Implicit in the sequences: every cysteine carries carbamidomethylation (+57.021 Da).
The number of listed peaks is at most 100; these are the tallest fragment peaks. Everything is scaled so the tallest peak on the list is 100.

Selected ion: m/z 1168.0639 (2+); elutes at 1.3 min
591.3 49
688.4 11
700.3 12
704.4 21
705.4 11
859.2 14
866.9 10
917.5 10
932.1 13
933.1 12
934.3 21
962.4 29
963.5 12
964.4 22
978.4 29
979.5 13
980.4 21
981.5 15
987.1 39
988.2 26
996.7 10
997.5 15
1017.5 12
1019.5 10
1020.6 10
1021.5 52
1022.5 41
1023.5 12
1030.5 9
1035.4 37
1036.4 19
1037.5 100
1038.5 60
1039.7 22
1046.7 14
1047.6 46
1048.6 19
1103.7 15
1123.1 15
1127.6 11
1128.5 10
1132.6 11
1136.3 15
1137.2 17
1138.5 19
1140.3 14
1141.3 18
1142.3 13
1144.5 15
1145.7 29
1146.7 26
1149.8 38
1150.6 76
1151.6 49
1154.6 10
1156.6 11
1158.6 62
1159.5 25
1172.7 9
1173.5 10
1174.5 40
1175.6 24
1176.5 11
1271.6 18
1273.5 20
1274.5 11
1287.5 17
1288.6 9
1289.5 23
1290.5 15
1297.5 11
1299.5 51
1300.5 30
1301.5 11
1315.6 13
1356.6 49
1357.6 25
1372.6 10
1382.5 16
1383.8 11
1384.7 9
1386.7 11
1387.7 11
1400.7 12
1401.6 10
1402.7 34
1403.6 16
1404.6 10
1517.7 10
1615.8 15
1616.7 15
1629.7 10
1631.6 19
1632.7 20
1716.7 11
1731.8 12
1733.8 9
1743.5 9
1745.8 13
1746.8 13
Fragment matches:
y8	978.4
y9 +G	1035.4
y10 +H	1172.7
y11 +D	1287.5
y12 +L	1400.7
y15 +TN(deam)D	1731.8
y17²⁺ +LF	996.7
y9-H2O	1017.5
y10-H2O	1154.6
b8-H2O	917.5
b9-H2O	1030.5
precursor-H2O²⁺	1158.6
y8 M+1	979.5
y9 M+1	1036.4
y11 M+1	1288.6
y12 M+1	1401.6
ID: IETLFTN(deam)DLDHGPYISETLR
Reliability: tentative, 50%
Next best: IETLFTNDLDHGPYISETLR(cit) [speculative, 35%]; other [speculative, 15%]
Too few site-determining ions to place the modification firmly.

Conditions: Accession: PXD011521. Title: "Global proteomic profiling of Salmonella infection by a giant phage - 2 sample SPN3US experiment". Cells pelleted and boiled in SDS buffer; SDS-PAGE with six gel slices per lane; TCEP reduction, iodoacetamide alkylation, trypsin digestion; label-free HPLC-ESI-MS/MS on an LTQ Orbitrap Velos Pro. Digestion protease: trypsin. Tandem mass spectra were obtained on LTQ Orbitrap Velos. Fragment m/z values are accurate only to about 0.5.